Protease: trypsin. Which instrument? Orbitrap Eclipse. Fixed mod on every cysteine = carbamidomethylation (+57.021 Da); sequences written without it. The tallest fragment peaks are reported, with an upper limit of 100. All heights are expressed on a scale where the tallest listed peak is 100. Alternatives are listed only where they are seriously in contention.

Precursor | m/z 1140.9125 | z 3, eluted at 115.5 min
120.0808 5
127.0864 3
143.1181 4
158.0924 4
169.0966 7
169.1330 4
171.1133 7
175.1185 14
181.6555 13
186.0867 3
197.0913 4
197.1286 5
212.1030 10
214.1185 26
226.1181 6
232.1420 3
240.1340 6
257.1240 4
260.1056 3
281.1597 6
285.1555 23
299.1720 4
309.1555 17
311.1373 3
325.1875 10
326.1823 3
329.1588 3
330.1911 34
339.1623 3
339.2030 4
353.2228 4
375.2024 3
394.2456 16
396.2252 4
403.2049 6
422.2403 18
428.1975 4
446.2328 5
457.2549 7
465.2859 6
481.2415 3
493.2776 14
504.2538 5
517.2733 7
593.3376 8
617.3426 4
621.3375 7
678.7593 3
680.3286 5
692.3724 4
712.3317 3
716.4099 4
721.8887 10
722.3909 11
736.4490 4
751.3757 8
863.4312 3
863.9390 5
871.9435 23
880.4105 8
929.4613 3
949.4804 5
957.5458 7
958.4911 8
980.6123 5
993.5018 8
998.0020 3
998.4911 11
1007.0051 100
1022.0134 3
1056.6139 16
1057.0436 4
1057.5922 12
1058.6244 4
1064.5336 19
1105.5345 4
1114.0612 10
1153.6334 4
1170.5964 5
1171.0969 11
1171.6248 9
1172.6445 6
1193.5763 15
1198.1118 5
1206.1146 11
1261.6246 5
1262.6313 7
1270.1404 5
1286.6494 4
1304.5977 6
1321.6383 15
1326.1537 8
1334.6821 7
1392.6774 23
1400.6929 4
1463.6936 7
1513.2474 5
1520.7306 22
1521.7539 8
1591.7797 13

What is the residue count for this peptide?
Residues: 34.

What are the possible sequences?
1. VNALGPAMQQALNAAIDNADRDDVGALVITGNGR [99%]

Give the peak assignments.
{"175.12": "y1", "232.14": "y2", "403.20": "y4", "504.25": "y5", "617.34": "y6", "716.41": "y7", "957.55": "y10", "1056.61": "y11", "1171.62": "y12", "1286.65": "y13", "721.89": "y14²⁺", "871.94": "y17²⁺", "929.46": "y18²⁺", "1057.04": "y21²⁺", "1114.06": "y22²⁺", "1170.60": "y23²⁺", "1206.11": "y24²⁺", "1270.14": "y25²⁺", "214.12": "b2", "285.16": "b3", "158.09": "y1-NH3", "329.16": "y3-NH3", "1153.63": "y12-H2O", "863.43": "y17-NH3²⁺", "1105.53": "y22-NH3²⁺", "1261.62": "y25-NH3²⁺", "197.09": "b2-NH3", "1064.53": "b11-NH3", "226.12": "int(GPA)", "257.12": "int(NAA)", "299.17": "int(NAL)", "339.20": "int(ALGP)", "428.20": "int(PAMQ)", "722.39": "y14²⁺+i", "863.94": "y17-NH3²⁺+i", "1171.10": "y23²⁺+i"}
Another precursor seems to contribute: VAVPPNLAGAAQEALEAYAAAER (2+, m/z 1141.59): b2 171.11, y4 446.23, y5 517.27, y7 751.38, y8 880.41, y9 993.50, y11 1193.58, y12 1321.64, y13 1392.68, y15 1520.73, y16 1591.78